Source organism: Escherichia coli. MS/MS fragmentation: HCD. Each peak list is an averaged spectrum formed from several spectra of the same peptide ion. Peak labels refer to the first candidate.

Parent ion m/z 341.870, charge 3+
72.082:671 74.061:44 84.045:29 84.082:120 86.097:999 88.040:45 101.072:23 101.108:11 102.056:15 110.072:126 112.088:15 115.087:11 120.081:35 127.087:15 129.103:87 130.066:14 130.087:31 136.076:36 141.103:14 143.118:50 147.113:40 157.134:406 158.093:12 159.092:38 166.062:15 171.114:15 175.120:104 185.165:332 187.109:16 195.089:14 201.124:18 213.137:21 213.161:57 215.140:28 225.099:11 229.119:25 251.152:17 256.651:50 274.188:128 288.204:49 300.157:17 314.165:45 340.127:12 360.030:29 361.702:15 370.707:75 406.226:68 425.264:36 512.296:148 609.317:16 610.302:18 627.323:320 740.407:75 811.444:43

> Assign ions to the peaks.
175.120 y1 +R, 288.204 y2 +I, 425.264 y3 +H, 213.137 y3^2, 256.651 y4^2 +S, 627.323 y5 +D, 314.165 y5^2, 740.407 y6 +L, 370.707 y6^2, 811.444 y7 +A, 406.226 y7^2, 213.161 b2 +VI, 158.093 y1-NH3, 609.317 y5-H2O, 610.302 y5-NH3, 361.702 y6-H2O^2, 185.165 a2, 512.296 precursor^2, 201.124 internal LD-CO, 225.099 internal SH, 229.119 internal LD, 251.152 internal HI, 300.157 internal ALD, 340.127 internal DSH, 72.082 immonium V, 86.097 immonium L/I, 88.040 immonium D, 110.072 immonium H, 112.088 immonium R-NH3

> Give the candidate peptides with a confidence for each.
1. VIALDSHIR | confident

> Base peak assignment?
Assignment for m/z 86.097: immonium L/I, i.e. the immonium ion of leucine or isoleucine.

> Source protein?
Deferrochelatase (efeB, P31545), residues 323 to 331.